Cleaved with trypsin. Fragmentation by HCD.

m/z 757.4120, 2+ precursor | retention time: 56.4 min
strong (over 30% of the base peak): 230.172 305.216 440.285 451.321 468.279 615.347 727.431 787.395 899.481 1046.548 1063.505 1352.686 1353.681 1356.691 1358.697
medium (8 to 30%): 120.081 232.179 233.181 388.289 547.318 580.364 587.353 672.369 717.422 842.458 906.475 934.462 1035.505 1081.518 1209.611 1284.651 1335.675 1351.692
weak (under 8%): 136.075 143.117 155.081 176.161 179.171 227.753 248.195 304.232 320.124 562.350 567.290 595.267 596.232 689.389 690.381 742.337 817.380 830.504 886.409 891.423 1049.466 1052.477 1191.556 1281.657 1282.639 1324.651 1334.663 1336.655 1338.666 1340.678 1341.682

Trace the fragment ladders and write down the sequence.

The precursor's neutral mass is 1512.809 Da, given m/z 757.4120 and charge 2+.

Here is the y series, read from the C-terminus and starting from water plus a proton (19.018):
y1 451.321: +432.303 = K(+304.21)
y2 580.364: +129.043 = E
y3 727.431: +147.067 = F
y4 842.458: +115.027 = D
y5 899.481: +57.023 = G
y6 1046.548: +147.067 = F
Subtract the last y ion from the whole peptide (MH+): 467.27 = Y with the terminal +304.21

Series: b; read from: N-terminus; start: a proton (1.007):
b1 468.279: +467.272 = Y with the terminal +304.21
b2 615.347: +147.068 = F
b3 672.369: +57.022 = G
b4 787.395: +115.026 = D
b5 934.462: +147.067 = F
b6 1063.505: +129.043 = E
Subtract the last b ion from the whole peptide (MH+, less water): 432.30 = K(+304.21)

Sequence matched: (tmtpro)-YFGDFEK(tmtpro) (theoretical mass 1512.811 Da).

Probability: 99%
Peak identities: 451.321 [y1] | 580.364 [y2] | 727.431 [y3] | 842.458 [y4] | 899.481 [y5] | 1046.548 [y6] | 468.279 [b1] | 615.347 [b2] | 672.369 [b3] | 787.395 [b4] | 934.462 [b5] | 1063.505 [b6] | 562.350 [y2-H2O] | 440.285 [a1] | 587.353 [a2] | 906.475 [a5] | 1035.505 [a6] | 320.124 [FGD internal] | 120.081 [imm. F] | 136.075 [imm. Y] | 305.216 [tag ion]